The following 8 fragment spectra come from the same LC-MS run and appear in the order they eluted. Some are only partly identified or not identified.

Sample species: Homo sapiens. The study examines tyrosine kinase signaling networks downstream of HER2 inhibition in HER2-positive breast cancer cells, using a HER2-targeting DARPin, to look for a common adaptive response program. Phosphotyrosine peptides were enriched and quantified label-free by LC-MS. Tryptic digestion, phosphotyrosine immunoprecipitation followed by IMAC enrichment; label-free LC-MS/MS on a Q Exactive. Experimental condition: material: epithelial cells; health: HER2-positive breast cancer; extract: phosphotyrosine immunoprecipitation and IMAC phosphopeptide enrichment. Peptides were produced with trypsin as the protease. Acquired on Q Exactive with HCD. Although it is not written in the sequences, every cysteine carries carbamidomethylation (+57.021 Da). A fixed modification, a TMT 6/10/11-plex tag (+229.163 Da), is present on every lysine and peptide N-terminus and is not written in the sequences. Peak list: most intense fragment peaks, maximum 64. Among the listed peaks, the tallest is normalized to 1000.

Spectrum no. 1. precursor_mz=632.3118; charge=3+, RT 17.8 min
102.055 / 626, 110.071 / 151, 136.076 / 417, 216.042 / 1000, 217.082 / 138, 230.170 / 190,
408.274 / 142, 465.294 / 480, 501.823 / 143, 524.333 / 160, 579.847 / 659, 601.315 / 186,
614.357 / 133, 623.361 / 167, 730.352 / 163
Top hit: DKLNTQSTY[Phospho]SEA
Assignment confidence: possible
Next best: DKLNTQSTYS[Phospho]EA, unlikely; DKLNTQS[Phospho]TYSEA, unlikely; DKLNTQST[Phospho]YSEA, unlikely
These differ only in where the modification sits.
Taxon: Homo sapiens; Observed mass: 1893.914 Da
Explained peaks (top candidate): 408.274 = b3²⁺; 465.294 = b4²⁺; 579.847 = b6²⁺; 623.361 = b7²⁺; 614.357 = b7-H2O²⁺; 217.082 = int. SE; 102.055 = imm(E); 136.076 = imm(Y); 216.042 = imm(Y(ph)); 230.170 = tag ion

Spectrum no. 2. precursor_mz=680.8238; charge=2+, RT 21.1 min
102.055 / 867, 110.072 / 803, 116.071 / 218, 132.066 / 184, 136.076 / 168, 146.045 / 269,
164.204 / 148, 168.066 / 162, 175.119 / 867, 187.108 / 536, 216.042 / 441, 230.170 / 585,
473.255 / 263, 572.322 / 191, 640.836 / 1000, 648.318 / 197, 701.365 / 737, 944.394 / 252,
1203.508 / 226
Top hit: ENVEY[Phospho]IER
Assignment confidence: confident
Monoisotopic mass: 1359.6275 Da; Taxon: Homo sapiens; Observed mass: 1359.633 Da; Order not shown by the fragments: E1-N2, I6-E7
Explained peaks: 175.119 = y1; 473.255 = b2; 572.322 = b3; 701.365 = b4; 944.394 = b5; 102.055 = imm(E); 136.076 = imm(Y); 216.042 = imm(Y(ph)); 230.170 = tag ion

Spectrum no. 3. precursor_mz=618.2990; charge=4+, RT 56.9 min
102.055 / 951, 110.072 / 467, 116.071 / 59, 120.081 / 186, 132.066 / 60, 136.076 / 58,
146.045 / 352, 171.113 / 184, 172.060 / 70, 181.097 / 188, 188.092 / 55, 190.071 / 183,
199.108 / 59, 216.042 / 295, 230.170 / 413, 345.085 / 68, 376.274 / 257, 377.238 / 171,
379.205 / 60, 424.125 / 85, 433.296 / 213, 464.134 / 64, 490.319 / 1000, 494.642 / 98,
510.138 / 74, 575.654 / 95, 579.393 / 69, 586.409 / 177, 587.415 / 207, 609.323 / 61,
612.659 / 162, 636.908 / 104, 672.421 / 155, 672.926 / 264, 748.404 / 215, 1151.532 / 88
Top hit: FLEENSSDPTYTSS[Phospho]LGGK
Assignment confidence: unlikely
Next best: FLEENSSDPTY[Phospho]TSSLGGK, unlikely; FLEENSSDPTYT[Phospho]SSLGGK, unlikely; FLEENSSDPTYTS[Phospho]SLGGK, unlikely
These differ only in where the modification sits.
Observed mass: 2469.167 Da
Explained peaks (top candidate): 376.274 = y1; 433.296 = y2; 377.238 = b1; 490.319 = b2; 748.404 = b4; 1151.532 = b8; 672.421 = y5-H3PO4; 102.055 = imm(E); 120.081 = imm(F); 136.076 = imm(Y); 230.170 = tag ion

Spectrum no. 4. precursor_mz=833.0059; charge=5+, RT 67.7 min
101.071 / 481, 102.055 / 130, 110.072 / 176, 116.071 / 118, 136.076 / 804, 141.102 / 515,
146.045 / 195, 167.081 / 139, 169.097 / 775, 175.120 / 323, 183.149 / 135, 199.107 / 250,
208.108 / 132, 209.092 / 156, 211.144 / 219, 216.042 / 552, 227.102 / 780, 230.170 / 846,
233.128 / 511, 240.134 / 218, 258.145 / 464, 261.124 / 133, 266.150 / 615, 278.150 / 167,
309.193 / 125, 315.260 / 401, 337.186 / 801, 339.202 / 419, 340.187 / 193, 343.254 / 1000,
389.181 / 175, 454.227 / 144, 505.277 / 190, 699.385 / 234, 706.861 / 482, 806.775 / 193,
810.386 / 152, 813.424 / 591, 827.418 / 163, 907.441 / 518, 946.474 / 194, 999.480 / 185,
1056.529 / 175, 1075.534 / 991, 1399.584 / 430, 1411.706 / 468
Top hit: LPGSDNLY[Phospho]DDPYQPEITPSPLQPPAAPAPTSTTSSAR
Assignment confidence: probable
Monoisotopic mass: 4159.9830 Da; Taxon: Homo sapiens; Observed mass: 4159.993 Da; Order not shown by the fragments: P2-D5, L7-D10, P11-Q22, P23-A26, P27-A28, T30-A36
Explained peaks: 175.120 = y1; 810.386 = y8; 907.441 = y9; 454.227 = y9²⁺; 1075.534 = y11; 1411.706 = y15; 343.254 = b1; 699.385 = b5; 813.424 = b6; 1399.584 = b10; 315.260 = a1; 240.134 = int. PAA; 266.150 = int. PPA; 337.186 = int. PPAA; 339.202 = int. PLQ; 340.187 = int. PEI; 389.181 = int. PYQ; 505.277 = int. PPAAPA; 101.071 = imm(Q); 102.055 = imm(E); 136.076 = imm(Y); 216.042 = imm(Y(ph)); 230.170 = tag ion

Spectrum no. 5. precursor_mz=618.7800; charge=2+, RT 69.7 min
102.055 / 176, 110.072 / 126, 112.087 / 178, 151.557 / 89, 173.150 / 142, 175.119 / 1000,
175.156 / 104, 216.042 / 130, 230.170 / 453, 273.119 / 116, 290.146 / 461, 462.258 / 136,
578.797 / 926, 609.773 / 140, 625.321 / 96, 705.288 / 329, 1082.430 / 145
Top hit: TMY[Phospho]LEDR
Assignment confidence: confident
Monoisotopic mass: 1235.5460 Da; Observed mass: 1235.545 Da; Order not shown by the fragments: T1-M2, L4-E5
Explained peaks: 175.119 = y1; 290.146 = y2; 462.258 = b2; 705.288 = b3; 273.119 = y2-NH3; 609.773 = precursor-H2O²⁺; 102.055 = imm(E); 112.087 = imm(R-NH3); 216.042 = imm(Y(ph)); 230.170 = tag ion

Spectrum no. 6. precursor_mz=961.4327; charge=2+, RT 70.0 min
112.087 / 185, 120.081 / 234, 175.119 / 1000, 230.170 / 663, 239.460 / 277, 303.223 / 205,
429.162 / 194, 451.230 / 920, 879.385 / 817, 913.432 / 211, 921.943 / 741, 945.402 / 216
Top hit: TQY[Phospho]NQVPSEDFER
Assignment confidence: likely
Next best: T[Phospho]QYNQVPSEDFER, unlikely
These differ only in where the modification sits.
Taxon: Homo sapiens; Observed mass: 1920.851 Da
Explained peaks (top candidate): 175.119 = y1; 451.230 = y3; 879.385 = y7; 303.223 = a1; 429.162 = int. PSED; 112.087 = imm(R-NH3); 120.081 = imm(F); 230.170 = tag ion

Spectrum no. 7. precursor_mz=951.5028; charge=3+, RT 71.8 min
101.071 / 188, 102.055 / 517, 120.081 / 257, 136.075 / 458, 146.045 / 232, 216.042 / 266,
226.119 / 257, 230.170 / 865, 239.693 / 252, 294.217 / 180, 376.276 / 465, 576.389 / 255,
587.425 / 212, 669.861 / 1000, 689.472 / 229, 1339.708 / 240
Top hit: KFYYYDPQEEVY[Phospho]LSLK
Assignment confidence: probable
Monoisotopic mass: 2851.4694 Da; Taxon: Homo sapiens; Observed mass: 2851.487 Da; Order not shown by the fragments: F2-D6, P7-Y12, S14-L15
Explained peaks: 376.276 = y1; 576.389 = y3; 689.472 = y4; 587.425 = b1; 294.217 = b1²⁺; 669.861 = b6²⁺; 226.119 = int. PQ; 101.071 = imm(Q); 102.055 = imm(E); 120.081 = imm(F); 136.075 = imm(Y); 216.042 = imm(Y(ph)); 230.170 = tag ion

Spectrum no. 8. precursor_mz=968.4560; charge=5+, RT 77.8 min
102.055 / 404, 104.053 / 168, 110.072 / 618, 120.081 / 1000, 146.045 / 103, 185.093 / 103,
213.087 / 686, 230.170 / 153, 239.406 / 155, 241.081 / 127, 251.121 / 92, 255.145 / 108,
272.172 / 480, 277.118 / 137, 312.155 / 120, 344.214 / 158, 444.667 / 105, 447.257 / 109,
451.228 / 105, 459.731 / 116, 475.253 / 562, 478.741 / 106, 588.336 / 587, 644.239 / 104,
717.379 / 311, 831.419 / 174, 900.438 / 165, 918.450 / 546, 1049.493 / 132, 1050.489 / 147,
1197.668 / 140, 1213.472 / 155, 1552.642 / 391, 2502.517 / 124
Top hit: NMIENSMFEEEPDVVDLAKEPCLHPLEPDEVEY[Phospho]EPR
Assignment confidence: probable
Monoisotopic mass: 4837.2256 Da; Taxon: Homo sapiens; Observed mass: 4837.244 Da; Order not shown by the fragments: F8-H24, P25-E27, P28-E32, Y33-E34, P35-R36
Explained peaks: 272.172 = y2; 644.239 = y4; 1213.472 = y9; 1552.642 = y12; 344.214 = b1; 475.253 = b2; 588.336 = b3; 717.379 = b4; 831.419 = b5; 918.450 = b6; 1049.493 = b7; 255.145 = y2-NH3; 900.438 = b6-H2O; 447.257 = a2; 185.093 = int. PD-CO; 213.087 = int. PD; 277.118 = int. FE; 312.155 = int. PDV; 102.055 = imm(E); 104.053 = imm(M); 110.072 = imm(H); 120.081 = imm(F); 230.170 = tag ion; 1050.489 = b7 isotope